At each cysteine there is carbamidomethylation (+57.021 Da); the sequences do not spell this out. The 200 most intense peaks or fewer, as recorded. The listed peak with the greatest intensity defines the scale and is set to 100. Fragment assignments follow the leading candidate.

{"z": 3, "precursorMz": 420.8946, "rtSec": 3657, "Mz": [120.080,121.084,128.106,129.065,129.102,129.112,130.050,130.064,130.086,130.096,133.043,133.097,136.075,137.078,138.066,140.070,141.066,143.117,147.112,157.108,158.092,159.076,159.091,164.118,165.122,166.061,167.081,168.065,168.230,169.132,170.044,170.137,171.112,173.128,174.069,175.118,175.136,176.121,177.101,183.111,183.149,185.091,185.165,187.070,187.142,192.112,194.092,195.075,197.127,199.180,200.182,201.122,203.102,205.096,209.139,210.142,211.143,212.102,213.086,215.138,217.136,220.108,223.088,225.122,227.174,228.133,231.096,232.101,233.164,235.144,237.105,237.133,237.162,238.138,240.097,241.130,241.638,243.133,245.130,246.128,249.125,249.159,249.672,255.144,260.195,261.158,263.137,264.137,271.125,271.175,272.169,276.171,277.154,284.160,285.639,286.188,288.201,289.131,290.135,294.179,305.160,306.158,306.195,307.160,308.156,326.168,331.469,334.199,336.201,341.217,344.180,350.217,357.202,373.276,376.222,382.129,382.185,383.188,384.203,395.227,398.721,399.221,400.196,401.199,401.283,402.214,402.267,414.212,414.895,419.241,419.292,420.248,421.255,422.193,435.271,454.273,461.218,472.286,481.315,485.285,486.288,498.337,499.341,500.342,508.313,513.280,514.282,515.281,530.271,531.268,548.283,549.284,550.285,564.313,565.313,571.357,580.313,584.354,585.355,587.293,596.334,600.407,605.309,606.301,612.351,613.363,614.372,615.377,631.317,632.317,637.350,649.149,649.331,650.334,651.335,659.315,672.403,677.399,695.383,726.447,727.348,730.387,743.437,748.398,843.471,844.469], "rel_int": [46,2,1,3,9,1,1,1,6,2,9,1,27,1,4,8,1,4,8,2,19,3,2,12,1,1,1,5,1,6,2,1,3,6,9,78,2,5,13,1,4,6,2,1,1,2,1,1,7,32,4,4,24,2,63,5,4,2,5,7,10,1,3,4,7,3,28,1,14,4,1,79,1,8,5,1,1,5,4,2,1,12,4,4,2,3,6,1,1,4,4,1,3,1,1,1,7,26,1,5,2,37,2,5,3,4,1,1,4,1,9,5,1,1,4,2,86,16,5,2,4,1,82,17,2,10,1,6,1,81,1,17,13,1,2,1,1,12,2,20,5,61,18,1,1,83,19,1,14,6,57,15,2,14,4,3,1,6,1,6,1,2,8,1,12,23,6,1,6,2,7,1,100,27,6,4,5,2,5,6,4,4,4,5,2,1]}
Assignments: 175.118 [y1 +R], 306.158 [y2 +M], 419.241 [y3 +L], 548.283 [y4 +E], 649.331 [y5 +T], 748.398 [y6 +V], 237.133 [b2 +HV], 400.196 [b3 +Y], 513.280 [b4 +L], 612.351 [b5 +V], 357.202 [b6++ +T], 157.108 [y1-H2O], 158.092 [y1-NH3], 289.131 [y2-NH3], 402.214 [y3-NH3], 530.271 [y4-H2O], 631.317 [y5-H2O], 730.387 [y6-H2O], 843.471 [y7-H2O], 382.185 [b3-H2O], 695.383 [b6-H2O], 209.139 [a2], 485.285 [a4], 584.354 [a5], 414.895 [precursor-H2O+++], 173.128 [VT-CO internal], 183.111 [VT-H2O internal], 201.122 [VT internal], 203.102 [TE-CO internal], 213.086 [TE-H2O internal], 215.138 [EL-CO internal], 217.136 [LM-CO internal], 225.122 [EL-H2O internal], 231.096 [TE internal], 235.144 [VY-CO internal], 243.133 [EL internal], 245.130 [LM internal], 249.159 [YL-CO internal], 263.137 [VY internal], 277.154 [YL internal], 326.168 [TEL-H2O internal], 344.180 [TEL internal], 376.222 [VYL internal], 129.112 [immonium R], 136.075 [immonium Y], 137.078 [immonium Y 13C], 176.121 [y1 13C], 210.142 [a2 13C], 232.101 [TE internal 13C], 238.138 [b2 13C], 290.135 [y2-NH3 13C], 307.160 [y2 13C], 383.188 [b3-H2O 13C], 401.199 [b3 13C], 420.248 [y3 13C], 486.288 [a4 13C], 514.282 [b4 13C], 515.281 [b4 13C2], 549.284 [y4 13C], 550.285 [y4 13C2], 585.355 [a5 13C], 632.317 [y5-H2O 13C], 650.334 [y5 13C], 651.335 [y5 13C2], 844.469 [y7-H2O 13C]
Matches: {"HVYLVTELMR": 0.99}
Mods: none | Mass error: -6.1 ppm | Matched intensity: 67% | Cleavages seen: 8 of 9 | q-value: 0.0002 | Neutral mass: 1259.662 Da | Order not fixed by the main ion series: H1-V2

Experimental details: Organism: Mus musculus. Conditions of this sample: material: male germ cells; fraction: fraction 4. The digest was prepared with trypsin. Which instrument and fragmentation? Q Exactive HF and HCD.